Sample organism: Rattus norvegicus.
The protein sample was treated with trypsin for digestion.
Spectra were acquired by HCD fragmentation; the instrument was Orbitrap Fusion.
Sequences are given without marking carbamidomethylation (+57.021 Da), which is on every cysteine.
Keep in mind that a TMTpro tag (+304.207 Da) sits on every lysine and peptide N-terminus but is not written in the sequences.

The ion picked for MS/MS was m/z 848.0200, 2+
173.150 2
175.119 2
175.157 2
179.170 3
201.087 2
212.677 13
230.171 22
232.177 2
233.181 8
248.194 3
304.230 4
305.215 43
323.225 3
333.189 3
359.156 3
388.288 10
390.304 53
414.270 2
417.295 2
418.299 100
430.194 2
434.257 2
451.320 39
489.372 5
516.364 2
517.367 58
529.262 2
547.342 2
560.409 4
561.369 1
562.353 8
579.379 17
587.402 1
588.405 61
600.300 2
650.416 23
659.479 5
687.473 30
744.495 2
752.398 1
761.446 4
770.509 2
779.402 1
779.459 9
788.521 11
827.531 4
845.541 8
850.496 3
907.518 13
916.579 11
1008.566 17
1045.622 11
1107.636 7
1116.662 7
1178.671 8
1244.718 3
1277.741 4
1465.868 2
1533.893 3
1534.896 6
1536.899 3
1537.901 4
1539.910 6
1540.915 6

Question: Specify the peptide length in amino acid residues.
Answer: Number of residues: 11.

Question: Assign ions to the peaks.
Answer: y1 +K 451.320; y2 +Q 579.379; y3 +A 650.416; y4 +E 779.459; y5 +A 850.496; y6 +G 907.518; y7 +T 1008.566; y8 +V 1107.636; y9 +A 1178.671; y10 +V 1277.741; b1 +I 418.299; b2 +V 517.367; b3 +A 588.405; b4 +V 687.473; b5 +T 788.521; b6 +G 845.541; b7 +A 916.579; b8 +E 1045.622; b9 +A 1116.662; b10 +Q 1244.718; y2-H2O 561.369; y2-NH3 562.353; y4-H2O 761.446; b5-H2O 770.509; b6-H2O 827.531; a1 390.304; a2 489.372; a3 560.409; a4 659.479; int AE 201.087; int TGAE 359.156; tag ion 305.215

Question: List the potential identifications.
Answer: IVAVTGAEAQK
Posterior probability: 99%
Other contenders: none close